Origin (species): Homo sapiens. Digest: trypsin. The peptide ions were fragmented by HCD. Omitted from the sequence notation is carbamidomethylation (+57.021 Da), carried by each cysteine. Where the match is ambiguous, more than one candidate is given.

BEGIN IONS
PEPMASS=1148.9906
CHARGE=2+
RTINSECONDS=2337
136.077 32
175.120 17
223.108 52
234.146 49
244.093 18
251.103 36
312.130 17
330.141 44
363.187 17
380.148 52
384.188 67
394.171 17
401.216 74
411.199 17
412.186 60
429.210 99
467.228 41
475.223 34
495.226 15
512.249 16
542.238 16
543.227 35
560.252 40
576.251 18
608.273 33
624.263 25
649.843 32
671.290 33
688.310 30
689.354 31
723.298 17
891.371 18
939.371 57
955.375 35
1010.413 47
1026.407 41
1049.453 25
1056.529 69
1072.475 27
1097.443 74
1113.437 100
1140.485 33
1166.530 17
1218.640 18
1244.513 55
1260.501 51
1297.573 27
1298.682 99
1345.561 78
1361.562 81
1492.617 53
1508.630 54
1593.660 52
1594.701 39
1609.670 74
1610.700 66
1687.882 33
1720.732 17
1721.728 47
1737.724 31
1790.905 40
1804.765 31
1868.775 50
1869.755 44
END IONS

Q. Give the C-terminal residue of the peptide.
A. K (lysine).

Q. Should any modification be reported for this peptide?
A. Yes, oxidation on M18.

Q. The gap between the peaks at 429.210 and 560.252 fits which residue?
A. The separation is 131.042, consistent with methionine (M) at residue mass 131.040.

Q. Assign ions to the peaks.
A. 234.146 y(2) +SK; 363.187 y(3) +E; 624.263 y(5) +NM(+15.99); 955.375 y(8) +SED; 1026.407 y(9) +A; 1113.437 y(10) +S; 1260.501 y(11) +F; 1361.562 y(12) +T; 1508.630 y(13) +F; 1609.670 y(14) +T; 1737.724 y(15) +Q; 1868.775 y(16) +M; 330.141 b(4); 429.210 b(5) +V; 560.252 b(6) +M; 688.310 b(7) +Q; 891.371 y(8)-CH4SO; 1804.765 y(16)-CH4SO; 312.130 b(4)-H2O; 411.199 b(5)-H2O; 412.186 b(5)-NH3; 542.238 b(6)-H2O; 543.227 b(6)-NH3; 671.290 b(7)-NH3; 1166.530 b(11)-H2O; 401.216 a(5); 1140.485 precursor-NH3^2

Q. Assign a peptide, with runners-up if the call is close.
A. AGSNVMQTFTFSASEDNM(+15.99)ESK (prob. 99%)